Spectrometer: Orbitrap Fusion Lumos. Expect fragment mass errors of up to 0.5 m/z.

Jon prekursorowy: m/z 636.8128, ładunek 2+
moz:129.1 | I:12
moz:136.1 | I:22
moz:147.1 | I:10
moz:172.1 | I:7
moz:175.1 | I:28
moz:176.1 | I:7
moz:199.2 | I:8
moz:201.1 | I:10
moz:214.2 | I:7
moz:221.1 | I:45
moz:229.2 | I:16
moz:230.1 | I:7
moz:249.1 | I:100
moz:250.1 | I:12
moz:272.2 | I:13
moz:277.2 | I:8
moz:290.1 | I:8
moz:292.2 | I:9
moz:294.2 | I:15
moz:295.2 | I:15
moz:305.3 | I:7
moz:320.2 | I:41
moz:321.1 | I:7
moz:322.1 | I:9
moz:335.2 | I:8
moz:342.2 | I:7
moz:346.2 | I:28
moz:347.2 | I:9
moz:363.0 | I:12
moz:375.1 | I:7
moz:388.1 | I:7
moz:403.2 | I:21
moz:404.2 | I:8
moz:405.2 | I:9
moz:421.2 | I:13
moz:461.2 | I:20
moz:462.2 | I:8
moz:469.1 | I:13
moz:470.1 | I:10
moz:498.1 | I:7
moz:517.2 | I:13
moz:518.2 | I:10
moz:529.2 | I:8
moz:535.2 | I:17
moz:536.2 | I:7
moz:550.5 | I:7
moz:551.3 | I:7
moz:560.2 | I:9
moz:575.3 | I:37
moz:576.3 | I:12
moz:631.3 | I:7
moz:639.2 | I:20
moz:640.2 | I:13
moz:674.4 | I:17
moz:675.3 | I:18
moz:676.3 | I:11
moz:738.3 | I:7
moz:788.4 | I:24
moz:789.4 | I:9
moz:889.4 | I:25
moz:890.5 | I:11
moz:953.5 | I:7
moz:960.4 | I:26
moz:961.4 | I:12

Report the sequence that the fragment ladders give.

Since the precursor at m/z 636.8128 has charge 2+, its neutral mass is 1271.611 Da.

y ions, from the C-terminus, starting at water plus a proton (19.018):
y1 175.1: +156.1 = R
y2 322.1: +147.0 = F
y3 469.1: +147.0 = a gap consistent with F, or M(+15.99)
y5 639.2: +170.1 = a gap that could be A + V, or G + L/I
y6 738.3: +99.1 = V
y8 953.5: +215.2 = a gap that could be K/Q + S, or N + T
Remaining mass between the last y ion and MH+: 319.1 = a gap that could be R + Y

b series, reading in from the N-terminus, initial value a proton (1.007):
b2 249.1: +248.1 = a gap that could be F + T, or M(+15.99) + T
b3 320.2: +71.1 = A
b4 421.2: +101.0 = T
b5 535.2: +114.0 = N

Together the steps give <248.1>ATNV<170.1><147.0>FR, with each open stretch written as its mass.

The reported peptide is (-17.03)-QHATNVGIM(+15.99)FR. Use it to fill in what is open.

(-17.03)-QH accounts for the 248.1 gap (calc. 248.091).
GI accounts for the 170.1 gap (calc. 170.106).
M(+15.99) accounts for the 147.0 gap (calc. 147.035).
Total: 1271.608 Da calculated, 1271.611 Da from the precursor.

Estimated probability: 0.99
Explained peaks:
175.1,y1
221.1,a2
249.1,b2
292.2,a3
305.3,y2-NH3
320.2,b3
322.1,y2
403.2,b4-H2O
421.2,b4
469.1,y3
517.2,b5-H2O
535.2,b5
536.2,b5 13C
639.2,y5
674.4,b7-NH3
738.3,y6
953.5,y8